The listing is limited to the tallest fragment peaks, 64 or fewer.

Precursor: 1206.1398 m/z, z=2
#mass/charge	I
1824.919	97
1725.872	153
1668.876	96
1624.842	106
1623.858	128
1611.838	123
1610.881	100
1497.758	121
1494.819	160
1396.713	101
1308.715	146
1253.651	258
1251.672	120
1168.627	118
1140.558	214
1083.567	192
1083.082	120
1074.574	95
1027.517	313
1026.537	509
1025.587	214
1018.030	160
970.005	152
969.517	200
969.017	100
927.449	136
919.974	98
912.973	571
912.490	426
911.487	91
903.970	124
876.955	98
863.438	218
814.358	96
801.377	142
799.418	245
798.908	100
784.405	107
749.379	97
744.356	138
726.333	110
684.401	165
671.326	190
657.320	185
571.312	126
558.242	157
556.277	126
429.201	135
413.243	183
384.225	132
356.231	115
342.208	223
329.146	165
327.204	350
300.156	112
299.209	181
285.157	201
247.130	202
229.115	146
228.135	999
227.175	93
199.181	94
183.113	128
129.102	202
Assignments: 247.130 is y2 | 1610.881 is y14 | 228.135 is b3 | 327.204 is b4 | 384.225 is b5 | 556.277 is b7 | 657.320 is b8 | 744.356 is b9 | 801.377 is b10 | 1140.558 is b13 | 1253.651 is b14 | 1494.819 is b16 | 1623.858 is b17 | 876.955 is b18(2+) | 912.490 is b19(2+) | 969.017 is b20(2+) | 1026.537 is b21(2+) | 1083.082 is b22(2+) | 229.115 is y2-H2O | 342.208 is y3-H2O | 919.974 is y17-NH3(2+) | 1083.567 is y21-H2O(2+) | 1168.627 is y23-H2O(2+) | 726.333 is b9-H2O | 903.970 is b19-NH3(2+) | 1018.030 is b21-NH3(2+) | 1074.574 is b22-NH3(2+) | 299.209 is a4 | 356.231 is a5 | 199.181 is internal IL-CO | 227.175 is internal IL | 300.156 is internal ALD | 329.146 is internal VGGD | 413.243 is internal ALDL | 429.201 is internal EALD | 969.517 is b20(2+) 13C
Proposed sequence: GAVVGGDTSGPEILKIEEALDLID
Estimated probability: 99%
Lower-ranked matches: none found
PTMs: none; Molecular formula: C105H175N25O39; Monoisotopic mass: 2410.2479 Da; Precursor error: +7.1 ppm; Matched intensity: 60%; Backbone bonds with an ion: 16 of 23; Neutral mass: 2410.265 Da; Order not fixed by the main ion series: G1-V3, G6-D7, P11-I13, K15-I16, I23-D24

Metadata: The study's record names Nitratidesulfovibrio vulgaris str. Hildenborough and Methanococcus maripaludis S2. Stationary-phase cells pelleted, washed, sonicated in Tris; 100 µg protein reduced, alkylated and trypsin-digested by protein aggregation capture; peptides analysed by EASY nanoLC1000 with Orbitrap Exploris 480 MS/MS, label-free. Sample conditions: treatment: monoculture; material: whole cells; medium: CCMA medium, anaerobic, 37 °C; time: stationary phase. Digestion protease: trypsin. The instrument in this experiment was Orbitrap Exploris 480; ions were fragmented by HCD.